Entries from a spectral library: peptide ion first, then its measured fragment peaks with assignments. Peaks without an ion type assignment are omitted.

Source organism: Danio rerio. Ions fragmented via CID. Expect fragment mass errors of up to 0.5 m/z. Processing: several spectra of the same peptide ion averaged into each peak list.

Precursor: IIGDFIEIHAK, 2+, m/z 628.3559
355.2 15 y3
355.8 14 y6++
429.4 19 y7++
468.4 17 y4
515.4 45 y9++
546.4 12 b5
571.8 31 y10++
579.4 17 y5-H2O
597.4 63 y5
619.4 25 prec-H2O++
659.4 12 b6
710.4 35 y6
711.4 19 y6 iso1
788.4 16 b7
857.6 35 y7
858.4 19 y7 iso1
972.4 12 y8
1029.6 100 y9
1030.6 59 y9 iso1
Est. probability: 0.99

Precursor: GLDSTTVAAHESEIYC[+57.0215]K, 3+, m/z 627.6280
286.0 6 b3
470.2 24 y3
474.2 6 b5
568.8 16 y9++
583.4 10 y4
585.4 10 b12++
604.2 25 y10++
621.6 69 prec-H2O+++
653.8 15 y11++
704.4 38 y12++
712.4 9 y5
754.8 20 y13++
798.4 30 y14++
855.8 100 y15++
867.8 8 b16++
Est. probability: 0.99